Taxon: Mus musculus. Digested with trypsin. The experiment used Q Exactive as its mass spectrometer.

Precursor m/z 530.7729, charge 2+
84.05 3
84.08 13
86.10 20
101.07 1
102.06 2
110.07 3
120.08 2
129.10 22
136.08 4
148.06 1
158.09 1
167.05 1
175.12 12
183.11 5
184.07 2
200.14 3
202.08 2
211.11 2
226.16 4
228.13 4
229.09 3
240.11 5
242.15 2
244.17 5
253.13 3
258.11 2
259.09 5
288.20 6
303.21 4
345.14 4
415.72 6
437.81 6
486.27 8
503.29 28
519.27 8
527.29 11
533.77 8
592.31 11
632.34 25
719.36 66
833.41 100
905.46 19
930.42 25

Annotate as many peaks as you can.
84.05 imm E-H2O, 86.10 imm L/I, 102.06 imm E, 158.09 y1-NH3+, 175.12 y1+, 184.07 internal-NS-H2O, 200.14 a2+, 202.08 internal-NS, 211.11 b2-NH3+, 228.13 b2+, 229.09 internal-NN, 288.20 y2+, 345.14 internal-ENT, 486.27 y4-NH3+, 503.29 y4+, 632.34 y5+, 719.36 y6+, 833.41 y7+, 930.42 y8-NH3+

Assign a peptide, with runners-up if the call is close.
INNSENTLR (0.99)

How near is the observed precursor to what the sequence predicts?
Theoretical m/z = 530.7727, thus error = +0.3 ppm.